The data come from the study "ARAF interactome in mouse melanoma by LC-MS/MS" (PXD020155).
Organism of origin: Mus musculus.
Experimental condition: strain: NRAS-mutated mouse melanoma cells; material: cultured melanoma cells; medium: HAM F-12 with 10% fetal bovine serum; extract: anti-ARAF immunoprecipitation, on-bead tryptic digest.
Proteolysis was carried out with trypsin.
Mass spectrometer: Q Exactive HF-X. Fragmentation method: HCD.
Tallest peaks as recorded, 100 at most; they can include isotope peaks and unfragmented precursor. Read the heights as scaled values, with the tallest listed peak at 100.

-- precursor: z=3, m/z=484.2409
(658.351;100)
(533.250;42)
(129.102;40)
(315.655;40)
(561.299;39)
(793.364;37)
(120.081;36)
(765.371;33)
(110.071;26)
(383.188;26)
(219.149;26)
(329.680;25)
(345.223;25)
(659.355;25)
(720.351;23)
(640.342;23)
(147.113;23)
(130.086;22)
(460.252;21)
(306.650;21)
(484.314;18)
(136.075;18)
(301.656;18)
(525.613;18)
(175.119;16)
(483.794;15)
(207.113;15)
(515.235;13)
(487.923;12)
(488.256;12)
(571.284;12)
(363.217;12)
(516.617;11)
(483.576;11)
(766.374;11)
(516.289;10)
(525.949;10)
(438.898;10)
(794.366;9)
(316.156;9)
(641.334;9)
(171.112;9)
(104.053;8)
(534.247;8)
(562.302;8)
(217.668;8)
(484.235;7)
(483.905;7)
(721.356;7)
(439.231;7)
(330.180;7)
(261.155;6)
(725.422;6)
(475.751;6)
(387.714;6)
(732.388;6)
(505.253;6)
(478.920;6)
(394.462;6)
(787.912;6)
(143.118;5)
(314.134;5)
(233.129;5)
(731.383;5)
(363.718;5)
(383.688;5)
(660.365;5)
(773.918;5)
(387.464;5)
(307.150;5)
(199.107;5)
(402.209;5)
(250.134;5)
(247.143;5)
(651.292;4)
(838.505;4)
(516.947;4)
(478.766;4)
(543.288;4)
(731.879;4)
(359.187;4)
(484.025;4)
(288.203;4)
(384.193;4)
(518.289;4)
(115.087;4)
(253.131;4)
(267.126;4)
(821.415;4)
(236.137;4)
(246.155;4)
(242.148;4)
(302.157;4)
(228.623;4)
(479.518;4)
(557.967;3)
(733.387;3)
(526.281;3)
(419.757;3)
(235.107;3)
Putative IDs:
  MARSSPYPTDVAR	high, 99%
Calculated monoisotopic mass: 1449.7034 Da | Precursor mass error: -1.8 ppm | Share of listed intensity explained: 48% | Cleavages seen: 9 of 12 | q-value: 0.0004 | Neutral mass: 1449.701 Da
Interpreted peaks: y1 = 175.12, y2 = 246.16, y3 = 345.22, y4 = 460.25, y5 = 561.30, y6 = 658.35, y6++ = 329.68, y7 = 821.42, b3 = 359.19, b5 = 533.25, b5++ = 267.13, b6++ = 315.66, b7 = 793.36, y5-H2O = 543.29, y6-H2O = 640.34, y7-H2O++ = 402.21, b5-H2O = 515.24, b6-H2O++ = 306.65, a5 = 505.25, a7 = 765.37, int. VA-CO = 143.12, int. VA = 171.11, int. PT = 199.11, int. PTD = 314.13, imm M = 104.05, imm Y = 136.08, b6-H2O++ isotope = 307.15, b6++ isotope = 316.16, y6++ isotope = 330.18, y5 isotope = 562.30, y6 isotope = 659.36, a7 isotope = 766.37, b7 isotope = 794.37